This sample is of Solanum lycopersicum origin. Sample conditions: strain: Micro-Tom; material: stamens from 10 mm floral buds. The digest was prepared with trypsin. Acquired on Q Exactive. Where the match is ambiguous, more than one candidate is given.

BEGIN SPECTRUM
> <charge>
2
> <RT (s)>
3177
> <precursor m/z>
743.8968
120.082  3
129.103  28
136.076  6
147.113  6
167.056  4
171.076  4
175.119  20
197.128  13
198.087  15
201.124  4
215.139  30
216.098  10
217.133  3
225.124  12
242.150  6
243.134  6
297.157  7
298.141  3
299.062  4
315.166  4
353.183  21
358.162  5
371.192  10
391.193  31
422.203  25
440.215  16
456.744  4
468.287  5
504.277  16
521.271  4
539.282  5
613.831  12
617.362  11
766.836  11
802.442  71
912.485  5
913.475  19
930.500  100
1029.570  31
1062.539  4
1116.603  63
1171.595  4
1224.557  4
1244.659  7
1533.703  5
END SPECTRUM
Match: ELQSVQGQLISER
Posterior probability: 99%
Could also be: -
Modified residues: none
Elemental formula: C62H107N19O23
Calculated mass: 1485.7787 Da
Matched intensity: 79%
Bonds covered: 9 of 12
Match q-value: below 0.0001
Protein: Acyl-CoA-binding domain-containing protein (LOC101260594, A0A3Q7IR77)
Observed mass: 1485.779 Da
Fragment annotation:
175.119 y1
391.193 y3
504.277 y4
617.362 y5
802.442 y7
930.500 y8
1029.570 y9
1116.603 y10
1244.659 y11
243.134 b2
371.192 b3
912.485 y8-H2O
913.475 y8-NH3
456.744 y8-H2O 2+
613.831 y11-H2O 2+
225.124 b2-H2O
353.183 b3-H2O
440.215 b4-H2O
539.282 b5-H2O
215.139 a2
198.087 internal QS-H2O
201.124 internal IS
216.098 internal QS
242.150 internal LQ
297.157 internal QSV-H2O
315.166 internal QSV